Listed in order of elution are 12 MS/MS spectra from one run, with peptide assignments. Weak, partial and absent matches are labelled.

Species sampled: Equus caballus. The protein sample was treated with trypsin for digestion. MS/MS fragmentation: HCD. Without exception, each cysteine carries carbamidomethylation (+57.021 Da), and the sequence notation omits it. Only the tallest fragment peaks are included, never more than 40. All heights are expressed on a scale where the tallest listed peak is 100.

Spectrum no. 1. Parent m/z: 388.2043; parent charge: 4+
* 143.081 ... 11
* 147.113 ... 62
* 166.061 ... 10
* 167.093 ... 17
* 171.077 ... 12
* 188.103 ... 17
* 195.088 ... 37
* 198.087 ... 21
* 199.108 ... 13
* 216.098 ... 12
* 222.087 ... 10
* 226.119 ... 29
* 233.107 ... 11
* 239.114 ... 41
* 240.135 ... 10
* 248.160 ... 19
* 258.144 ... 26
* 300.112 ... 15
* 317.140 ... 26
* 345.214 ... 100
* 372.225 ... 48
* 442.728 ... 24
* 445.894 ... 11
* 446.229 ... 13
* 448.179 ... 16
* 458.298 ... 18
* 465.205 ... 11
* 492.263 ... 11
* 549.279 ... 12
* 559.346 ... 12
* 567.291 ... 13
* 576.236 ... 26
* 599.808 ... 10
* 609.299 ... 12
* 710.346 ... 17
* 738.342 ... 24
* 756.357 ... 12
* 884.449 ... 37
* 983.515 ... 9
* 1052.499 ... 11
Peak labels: 147.113 -> y(1) +K; 884.449 -> y(7); 442.728 -> y(7)²⁺; 983.515 -> y(8) +V; 492.263 -> y(8)²⁺; 599.808 -> y(11)²⁺ +GSA; 445.894 -> y(12)³⁺ +H; 567.291 -> b(6); 258.144 -> y(2)-H2O; 710.346 -> y(13)-NH3²⁺; 549.279 -> b(6)-H2O; 198.087 -> int(GSA-H2O); 216.098 -> int(GSA); 446.229 -> y(12)³⁺ isotope
Proposed peptides:
1. LTHGSAVSTRTYEK - probable, 90%
Molecular formula: C66H108N20O23
Explained intensity: 33%
Bond coverage: 5 of 13

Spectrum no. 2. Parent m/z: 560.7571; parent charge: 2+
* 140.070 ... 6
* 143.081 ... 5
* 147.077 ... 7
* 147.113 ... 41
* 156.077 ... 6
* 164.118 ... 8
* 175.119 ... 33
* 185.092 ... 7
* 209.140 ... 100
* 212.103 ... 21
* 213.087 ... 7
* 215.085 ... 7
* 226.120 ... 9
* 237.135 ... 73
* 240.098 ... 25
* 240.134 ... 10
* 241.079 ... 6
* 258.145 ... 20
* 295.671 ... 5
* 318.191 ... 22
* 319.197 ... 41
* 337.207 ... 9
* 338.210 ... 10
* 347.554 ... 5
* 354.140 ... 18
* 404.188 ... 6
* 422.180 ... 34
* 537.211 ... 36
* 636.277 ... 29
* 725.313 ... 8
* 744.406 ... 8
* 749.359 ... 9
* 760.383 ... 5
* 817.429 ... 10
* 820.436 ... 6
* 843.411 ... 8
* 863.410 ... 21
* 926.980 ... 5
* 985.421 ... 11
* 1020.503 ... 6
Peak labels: 175.119 -> y(1) +R; 422.180 -> y(3) +CS; 537.211 -> y(4) +D; 636.277 -> y(5) +V; 749.359 -> y(6) +L; 863.410 -> y(7) +N; 240.098 -> b(2)-H2O; 241.079 -> b(2)-NH3; 354.140 -> b(3)-H2O
Proposed peptides:
1. EQNLVDCSR - confident, 99%
Molecular formula: C43H73N15O18S
Explained intensity: 30%
Bond coverage: 6 of 8

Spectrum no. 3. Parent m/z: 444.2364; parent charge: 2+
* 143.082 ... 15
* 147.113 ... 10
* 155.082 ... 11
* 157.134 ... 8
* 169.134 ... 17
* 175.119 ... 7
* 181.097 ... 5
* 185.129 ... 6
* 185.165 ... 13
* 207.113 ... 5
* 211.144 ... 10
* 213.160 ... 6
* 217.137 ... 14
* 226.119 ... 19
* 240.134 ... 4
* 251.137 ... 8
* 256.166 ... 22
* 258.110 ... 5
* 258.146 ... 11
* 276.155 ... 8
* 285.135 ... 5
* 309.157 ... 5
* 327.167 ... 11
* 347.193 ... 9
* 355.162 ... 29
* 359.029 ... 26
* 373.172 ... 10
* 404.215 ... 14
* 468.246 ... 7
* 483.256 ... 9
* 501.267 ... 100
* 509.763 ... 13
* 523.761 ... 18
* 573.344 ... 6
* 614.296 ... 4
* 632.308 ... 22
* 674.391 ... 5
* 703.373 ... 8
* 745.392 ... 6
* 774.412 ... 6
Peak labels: 147.113 -> y(1) +K; 276.155 -> y(2) +E; 347.193 -> y(3) +A; 404.215 -> y(4) +G; 501.267 -> y(5) +P; 251.137 -> y(5)²⁺; 632.308 -> y(6) +M; 745.392 -> y(7) +L; 143.082 -> b(2) +AA; 256.166 -> b(3) +L; 258.146 -> y(2)-H2O; 483.256 -> y(5)-H2O; 614.296 -> y(6)-H2O; 155.082 -> int(PG); 157.134 -> int(AL-CO); 185.129 -> int(AL); 226.119 -> int(PGA); 258.110 -> int(GAE); 355.162 -> int(PGAE)
Proposed peptides:
1. AALMPGAEK - confident, 99%
Molecular formula: C38H66N10O12S
Explained intensity: 61%
Bond coverage: 7 of 8

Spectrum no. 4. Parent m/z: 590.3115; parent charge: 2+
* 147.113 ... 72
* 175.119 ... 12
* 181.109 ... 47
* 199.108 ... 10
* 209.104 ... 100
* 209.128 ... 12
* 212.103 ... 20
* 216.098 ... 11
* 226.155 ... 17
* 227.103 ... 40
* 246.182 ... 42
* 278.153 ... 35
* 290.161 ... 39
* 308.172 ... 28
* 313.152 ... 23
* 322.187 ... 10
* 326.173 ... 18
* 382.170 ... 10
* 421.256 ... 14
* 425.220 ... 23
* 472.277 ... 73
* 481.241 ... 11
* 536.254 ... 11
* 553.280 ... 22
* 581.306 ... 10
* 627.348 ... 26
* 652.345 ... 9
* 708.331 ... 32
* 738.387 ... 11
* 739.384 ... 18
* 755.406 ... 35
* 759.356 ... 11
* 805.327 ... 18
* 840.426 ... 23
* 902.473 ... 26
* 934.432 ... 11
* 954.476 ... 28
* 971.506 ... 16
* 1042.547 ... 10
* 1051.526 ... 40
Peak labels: 147.113 -> y(1) +K; 278.153 -> y(2) +M; 425.220 -> y(3) +F; 553.280 -> y(4) +Q; 652.345 -> y(5) +V; 739.384 -> y(6) +S; 840.426 -> y(7) +T; 954.476 -> y(8) +N; 1051.526 -> y(9) +P; 226.155 -> b(2) +KP; 627.348 -> b(6); 755.406 -> b(7) +Q; 902.473 -> b(8) +F; 536.254 -> y(4)-NH3; 209.128 -> b(2)-NH3; 322.187 -> b(3)-H2O; 738.387 -> b(7)-NH3; 581.306 -> precursor-H2O²⁺; 212.103 -> int(PN); 216.098 -> int(NT); 313.152 -> int(PNT)
Proposed peptides:
1. KPNTSVQFMK - confident, 99%
Molecular formula: C52H86N14O15S
Explained intensity: 47%
Bond coverage: 9 of 9

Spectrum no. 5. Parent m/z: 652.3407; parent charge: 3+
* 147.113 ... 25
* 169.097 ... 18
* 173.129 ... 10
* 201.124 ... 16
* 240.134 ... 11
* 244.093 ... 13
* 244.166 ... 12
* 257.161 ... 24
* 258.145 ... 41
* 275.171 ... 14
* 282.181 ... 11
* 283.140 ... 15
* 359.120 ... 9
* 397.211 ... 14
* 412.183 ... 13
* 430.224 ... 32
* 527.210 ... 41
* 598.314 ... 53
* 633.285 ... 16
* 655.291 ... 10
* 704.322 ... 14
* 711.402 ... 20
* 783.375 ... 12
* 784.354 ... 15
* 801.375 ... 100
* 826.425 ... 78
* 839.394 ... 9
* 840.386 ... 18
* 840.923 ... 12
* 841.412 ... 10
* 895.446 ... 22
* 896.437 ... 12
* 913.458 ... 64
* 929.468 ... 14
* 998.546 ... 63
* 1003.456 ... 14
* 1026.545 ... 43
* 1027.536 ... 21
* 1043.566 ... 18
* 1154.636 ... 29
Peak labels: 147.113 -> y(1) +K; 275.171 -> y(2) +Q; 633.285 -> y(5) +NED; 704.322 -> y(6) +A; 801.375 -> y(7) +P; 929.468 -> y(8) +K; 430.224 -> b(3) +RCI; 598.314 -> b(5) +PA; 711.402 -> b(6) +L; 826.425 -> b(7) +D; 913.458 -> b(8) +S; 1026.545 -> b(9) +I; 1154.636 -> b(10) +K; 840.923 -> b(15)²⁺; 257.161 -> y(2)-H2O; 258.145 -> y(2)-NH3; 784.354 -> y(7)-NH3; 895.446 -> b(8)-H2O; 896.437 -> b(8)-NH3; 998.546 -> a(9); 169.097 -> int(PA); 173.129 -> int(SI-CO); 201.124 -> int(SI); 244.093 -> int(NE); 282.181 -> int(IPA); 283.140 -> int(PAN); 359.120 -> int(NED); 397.211 -> int(PALD); 412.183 -> int(PANE); 527.210 -> int(PANED)
Proposed peptides:
1. RCIPALDSIKPANEDQK - confident, 99%
Molecular formula: C82H139N25O28S
Explained intensity: 86%
Bond coverage: 11 of 16

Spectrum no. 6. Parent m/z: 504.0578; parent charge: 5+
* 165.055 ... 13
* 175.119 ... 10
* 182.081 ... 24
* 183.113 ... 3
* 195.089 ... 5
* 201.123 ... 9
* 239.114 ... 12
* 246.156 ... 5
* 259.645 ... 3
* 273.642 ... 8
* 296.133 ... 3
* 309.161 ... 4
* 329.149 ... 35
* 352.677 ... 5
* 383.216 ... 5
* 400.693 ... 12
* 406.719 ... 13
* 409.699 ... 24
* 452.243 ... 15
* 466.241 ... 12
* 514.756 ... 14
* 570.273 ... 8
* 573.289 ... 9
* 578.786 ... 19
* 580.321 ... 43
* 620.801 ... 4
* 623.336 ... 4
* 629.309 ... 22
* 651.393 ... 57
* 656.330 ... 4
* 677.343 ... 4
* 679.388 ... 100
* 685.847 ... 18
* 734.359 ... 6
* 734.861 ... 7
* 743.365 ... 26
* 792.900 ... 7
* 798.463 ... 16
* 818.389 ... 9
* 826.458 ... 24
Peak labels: 175.119 -> y(1) +R; 246.156 -> y(2) +A; 383.216 -> y(3) +H; 656.330 -> y(5) +CL; 406.719 -> y(6)²⁺ +R; 514.756 -> y(8)²⁺ +TD; 578.786 -> y(9)²⁺ +Q; 629.309 -> y(10)²⁺ +T; 685.847 -> y(11)²⁺ +L; 743.365 -> y(12)²⁺ +D; 792.900 -> y(13)²⁺ +V; 239.114 -> b(2) +TH; 296.133 -> b(3) +G; 273.642 -> b(5)²⁺ +IH; 309.161 -> b(6)²⁺ +A; 352.677 -> b(7)²⁺ +S; 818.389 -> b(8) +N; 409.699 -> b(8)²⁺; 466.241 -> b(9)²⁺ +I; 573.289 -> b(11)²⁺ +VD; 570.273 -> y(9)-NH3²⁺; 620.801 -> y(10)-NH3²⁺; 677.343 -> y(11)-NH3²⁺; 734.359 -> y(12)-H2O²⁺; 400.693 -> b(8)-H2O²⁺; 195.089 -> int(HG); 734.861 -> y(12)-H2O²⁺ isotope
Proposed peptides:
1. THGIHASNIVDLTQTDRCLHAR via the M+1 peak - confident, 99%
Molecular formula: C104H171N37O34S
Explained intensity: 44%
Bond coverage: 17 of 21

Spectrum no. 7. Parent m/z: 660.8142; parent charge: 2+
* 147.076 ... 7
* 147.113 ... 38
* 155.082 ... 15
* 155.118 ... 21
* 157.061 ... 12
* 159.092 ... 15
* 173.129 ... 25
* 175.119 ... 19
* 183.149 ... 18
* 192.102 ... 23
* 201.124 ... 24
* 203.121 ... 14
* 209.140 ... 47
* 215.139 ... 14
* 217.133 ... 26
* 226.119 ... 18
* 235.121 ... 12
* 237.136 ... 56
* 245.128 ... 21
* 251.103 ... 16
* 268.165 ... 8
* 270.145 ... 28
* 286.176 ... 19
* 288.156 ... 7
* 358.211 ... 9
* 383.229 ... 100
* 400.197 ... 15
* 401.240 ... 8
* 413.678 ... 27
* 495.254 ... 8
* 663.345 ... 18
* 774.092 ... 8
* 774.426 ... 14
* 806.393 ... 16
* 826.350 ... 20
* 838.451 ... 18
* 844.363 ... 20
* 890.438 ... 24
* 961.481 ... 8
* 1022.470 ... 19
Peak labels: 237.136 -> b(2) +VH; 400.197 -> b(3) +Y; 844.363 -> b(7); 215.139 -> y(2)-H2O; 826.350 -> b(7)-H2O; 413.678 -> b(7)-H2O²⁺; 209.140 -> a(2); 358.211 -> int(PFL)
Proposed peptides:
1. VHYENNSPFLT - possible, 50%

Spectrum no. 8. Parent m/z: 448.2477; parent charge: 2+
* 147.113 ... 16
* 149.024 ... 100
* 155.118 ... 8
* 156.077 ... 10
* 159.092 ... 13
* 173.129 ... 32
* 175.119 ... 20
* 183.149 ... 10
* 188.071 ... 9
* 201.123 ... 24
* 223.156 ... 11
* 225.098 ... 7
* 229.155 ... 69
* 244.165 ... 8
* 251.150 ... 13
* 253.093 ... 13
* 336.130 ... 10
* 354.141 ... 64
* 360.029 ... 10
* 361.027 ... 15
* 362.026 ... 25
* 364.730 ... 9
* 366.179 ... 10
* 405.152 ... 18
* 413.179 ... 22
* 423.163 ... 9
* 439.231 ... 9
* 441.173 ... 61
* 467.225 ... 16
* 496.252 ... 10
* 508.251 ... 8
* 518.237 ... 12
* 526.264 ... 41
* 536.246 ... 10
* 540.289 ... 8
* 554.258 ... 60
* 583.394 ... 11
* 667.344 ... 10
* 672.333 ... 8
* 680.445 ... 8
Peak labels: none
Proposed peptides: none found

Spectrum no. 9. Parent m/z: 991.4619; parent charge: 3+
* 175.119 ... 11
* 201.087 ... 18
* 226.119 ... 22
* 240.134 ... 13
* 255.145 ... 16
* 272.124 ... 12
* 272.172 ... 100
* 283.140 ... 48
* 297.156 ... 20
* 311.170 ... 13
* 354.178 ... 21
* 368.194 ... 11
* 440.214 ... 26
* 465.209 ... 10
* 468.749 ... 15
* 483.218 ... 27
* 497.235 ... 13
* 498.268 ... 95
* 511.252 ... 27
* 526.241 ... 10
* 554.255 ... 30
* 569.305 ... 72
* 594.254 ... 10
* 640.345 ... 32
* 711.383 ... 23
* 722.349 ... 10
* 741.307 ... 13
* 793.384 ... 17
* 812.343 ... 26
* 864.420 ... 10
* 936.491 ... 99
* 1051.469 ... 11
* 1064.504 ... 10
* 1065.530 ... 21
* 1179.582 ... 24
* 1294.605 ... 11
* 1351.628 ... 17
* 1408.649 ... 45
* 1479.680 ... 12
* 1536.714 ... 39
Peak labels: 175.119 -> y(1) +R; 272.172 -> y(2) +P; 498.268 -> y(4) +PE; 569.305 -> y(5) +A; 640.345 -> y(6) +A; 711.383 -> y(7) +A; 936.491 -> y(9) +PQ; 468.749 -> y(9)²⁺; 1065.530 -> y(10) +E; 1179.582 -> y(11) +N; 1294.605 -> y(12) +D; 1351.628 -> y(13) +G; 1408.649 -> y(14) +G; 1479.680 -> y(15) +A; 1536.714 -> y(16) +G; 741.307 -> b(7); 812.343 -> b(8) +A; 1051.469 -> b(11) +PAA; 255.145 -> y(2)-NH3; 594.254 -> b(6)-H2O; 201.087 -> int(AE); 226.119 -> int(PQ); 240.134 -> int(APA); 272.124 -> int(AEA); 283.140 -> int(PGQ); 297.156 -> int(PQA); 311.170 -> int(APAA); 354.178 -> int(PGQA); 368.194 -> int(PQAA); 440.214 -> int(PAAAE); 483.218 -> int(PGQAE); 511.252 -> int(PAAAEA); 554.255 -> int(PGQAEA)
Proposed peptides:
1. EEPGQAEAPAAAEALGAGGDNEPQAAAPEPR via the M+1 peak - confident, 99%
Molecular formula: C123H191N37O49
Explained intensity: 92%
Bond coverage: 17 of 30

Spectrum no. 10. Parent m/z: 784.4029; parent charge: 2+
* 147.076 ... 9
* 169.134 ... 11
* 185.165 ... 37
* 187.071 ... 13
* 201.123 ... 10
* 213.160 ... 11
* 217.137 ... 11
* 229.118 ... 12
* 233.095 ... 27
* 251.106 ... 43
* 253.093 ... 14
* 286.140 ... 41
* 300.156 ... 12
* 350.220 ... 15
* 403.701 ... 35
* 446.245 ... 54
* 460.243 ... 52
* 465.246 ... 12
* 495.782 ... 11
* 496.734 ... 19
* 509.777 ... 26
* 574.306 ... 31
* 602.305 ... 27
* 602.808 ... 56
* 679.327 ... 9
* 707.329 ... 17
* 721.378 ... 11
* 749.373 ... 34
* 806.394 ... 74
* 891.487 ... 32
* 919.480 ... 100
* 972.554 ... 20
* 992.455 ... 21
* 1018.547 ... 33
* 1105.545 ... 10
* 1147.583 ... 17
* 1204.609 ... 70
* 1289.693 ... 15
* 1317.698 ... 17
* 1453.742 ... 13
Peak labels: 251.106 -> y(2) +MT; 213.160 -> b(2) +VI; 350.220 -> b(3) +H; 465.246 -> b(4) +D; 602.305 -> b(5) +H; 749.373 -> b(6) +F; 806.394 -> b(7) +G; 403.701 -> b(7)²⁺; 919.480 -> b(8) +I; 460.243 -> b(8)²⁺; 1018.547 -> b(9) +V; 509.777 -> b(9)²⁺; 1147.583 -> b(10) +E; 1204.609 -> b(11) +G; 602.808 -> b(11)²⁺; 1317.698 -> b(12) +L; 233.095 -> y(2)-H2O; 185.165 -> a(2); 574.306 -> a(5); 721.378 -> a(6); 891.487 -> a(8); 1289.693 -> a(12); 187.071 -> int(EG); 201.123 -> int(VE-CO); 229.118 -> int(VE); 253.093 -> int(HD); 286.140 -> int(VEG); 300.156 -> int(EGL)
Proposed peptides:
1. VIHDHFGIVEGLMT - confident, 99%
Molecular formula: C71H110N18O20S
Explained intensity: 81%
Bond coverage: 11 of 13

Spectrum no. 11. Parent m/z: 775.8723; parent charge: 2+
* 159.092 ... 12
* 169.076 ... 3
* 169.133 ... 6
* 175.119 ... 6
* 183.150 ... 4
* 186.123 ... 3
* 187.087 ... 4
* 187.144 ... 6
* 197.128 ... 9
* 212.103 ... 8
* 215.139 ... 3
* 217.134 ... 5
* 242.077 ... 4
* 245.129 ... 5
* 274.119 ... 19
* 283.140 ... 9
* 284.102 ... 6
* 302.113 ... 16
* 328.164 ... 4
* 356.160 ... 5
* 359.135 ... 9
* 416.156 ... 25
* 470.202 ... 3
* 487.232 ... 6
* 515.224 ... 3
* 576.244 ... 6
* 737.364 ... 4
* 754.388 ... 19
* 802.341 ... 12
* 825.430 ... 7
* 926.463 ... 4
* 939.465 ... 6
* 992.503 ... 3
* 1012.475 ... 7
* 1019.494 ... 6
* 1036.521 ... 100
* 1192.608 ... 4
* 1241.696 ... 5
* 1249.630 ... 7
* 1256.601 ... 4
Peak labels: 175.119 -> y(1) +R; 754.388 -> y(6); 825.430 -> y(7) +A; 939.465 -> y(8) +N; 1036.521 -> y(9) +P; 1192.608 -> y(11) +GV; 1249.630 -> y(12) +G; 302.113 -> b(2) +DW; 359.135 -> b(3) +G; 416.156 -> b(4) +G; 515.224 -> b(5) +V; 737.364 -> y(6)-NH3; 1019.494 -> y(9)-NH3; 284.102 -> b(2)-H2O; 274.119 -> a(2); 487.232 -> a(5); 169.133 -> int(VP-CO); 197.128 -> int(VP); 212.103 -> int(PN); 217.134 -> int(PF-CO); 245.129 -> int(PF); 283.140 -> int(PNA); 159.092 -> Imm-W
Proposed peptides:
1. DWGGVPNAPFYTAR - confident, 99%
Molecular formula: C72H99N19O20
Explained intensity: 78%
Bond coverage: 8 of 13

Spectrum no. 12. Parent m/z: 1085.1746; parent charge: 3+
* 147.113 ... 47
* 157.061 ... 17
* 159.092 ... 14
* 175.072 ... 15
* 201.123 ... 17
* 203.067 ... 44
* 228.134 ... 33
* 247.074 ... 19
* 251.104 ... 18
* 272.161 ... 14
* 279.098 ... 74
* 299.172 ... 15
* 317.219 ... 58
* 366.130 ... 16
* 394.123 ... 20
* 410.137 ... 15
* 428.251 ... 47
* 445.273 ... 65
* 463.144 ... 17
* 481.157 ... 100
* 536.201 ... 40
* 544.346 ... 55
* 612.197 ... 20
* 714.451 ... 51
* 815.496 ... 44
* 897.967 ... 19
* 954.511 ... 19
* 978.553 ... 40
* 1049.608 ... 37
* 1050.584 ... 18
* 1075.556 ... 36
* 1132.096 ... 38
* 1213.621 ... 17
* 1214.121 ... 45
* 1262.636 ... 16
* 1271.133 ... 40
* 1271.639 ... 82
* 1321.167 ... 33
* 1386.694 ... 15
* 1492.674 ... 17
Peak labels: 147.113 -> y(1) +K; 317.219 -> y(3) +GL; 445.273 -> y(4) +Q; 544.346 -> y(5) +V; 714.451 -> y(7) +GI; 815.496 -> y(8) +T; 978.553 -> y(9) +Y; 1049.608 -> y(10) +A; 1214.121 -> y(21)²⁺; 1271.639 -> y(22)²⁺ +D; 1321.167 -> y(23)²⁺ +V; 1386.694 -> y(24)²⁺ +M; 203.067 -> b(2) +SD; 366.130 -> b(3) +Y; 481.157 -> b(4) +D; 612.197 -> b(5) +M; 428.251 -> y(4)-NH3; 1262.636 -> y(22)-H2O²⁺; 463.144 -> b(4)-H2O; 175.072 -> a(2); 228.134 -> int(VQ); 247.074 -> int(DM); 251.104 -> int(DY-CO); 272.161 -> int(TGI); 279.098 -> int(DY); 299.172 -> int(QGL); 394.123 -> int(DYD); 410.137 -> int(YDM)
Proposed peptides:
1. SDYDMVDYLN[+0.9840]ELREGCLEAYTGIVQGLK via the M+1 peak - likely, 75%
2. SDYDMVDYLNELREGCLEAYTGIVQGLK via the M+2 peak - unlikely, 15%
The 1 Da shift has two readings: isotope or deamidation.